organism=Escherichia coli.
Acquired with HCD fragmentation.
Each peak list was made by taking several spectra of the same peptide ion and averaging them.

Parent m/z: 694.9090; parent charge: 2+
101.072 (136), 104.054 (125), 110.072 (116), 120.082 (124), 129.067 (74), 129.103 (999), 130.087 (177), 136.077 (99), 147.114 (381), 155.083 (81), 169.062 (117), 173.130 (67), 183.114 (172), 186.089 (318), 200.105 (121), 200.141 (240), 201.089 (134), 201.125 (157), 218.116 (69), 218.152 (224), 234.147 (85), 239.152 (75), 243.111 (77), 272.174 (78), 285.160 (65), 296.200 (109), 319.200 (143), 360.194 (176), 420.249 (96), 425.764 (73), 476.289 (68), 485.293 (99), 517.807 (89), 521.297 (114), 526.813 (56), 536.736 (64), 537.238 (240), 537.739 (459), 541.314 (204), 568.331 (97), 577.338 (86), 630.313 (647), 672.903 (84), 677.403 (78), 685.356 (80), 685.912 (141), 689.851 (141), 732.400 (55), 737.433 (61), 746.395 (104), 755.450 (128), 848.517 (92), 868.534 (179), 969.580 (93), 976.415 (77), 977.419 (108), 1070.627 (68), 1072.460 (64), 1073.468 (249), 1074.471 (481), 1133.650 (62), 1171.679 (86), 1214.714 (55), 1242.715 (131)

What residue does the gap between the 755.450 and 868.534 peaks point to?
The separation is 113.084, consistent with leucine or isoleucine (L/I) at residue mass 113.084.

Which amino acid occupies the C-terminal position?
Lysine, written K.

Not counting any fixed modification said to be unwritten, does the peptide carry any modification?
The answer is no.

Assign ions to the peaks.
129.103: y1-H2O
130.087: y1-NH3
147.114: y1
200.141: y2-H2O
201.125: y2-NH3
218.152: y2
239.152: b2-NH3
319.200: y3
420.249: y4
425.764: b8-H2O^2
476.289: b9-H2O^2
485.293: b9^2
521.297: y5
526.813: b10-H2O^2
541.314: b5
577.338: b11-H2O^2
685.912: precursor-H2O^2
737.433: b7-H2O
755.450: b7
848.517: y8
868.534: b8
969.580: b9
1070.627: b10
1133.650: y11
1171.679: b11
1214.714: a12
1242.715: b12

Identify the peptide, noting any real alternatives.
VRGLDITITTTAK
Estimated confidence: confident

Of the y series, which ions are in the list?
y1, y2, y3, y4, y5, y8 and y11.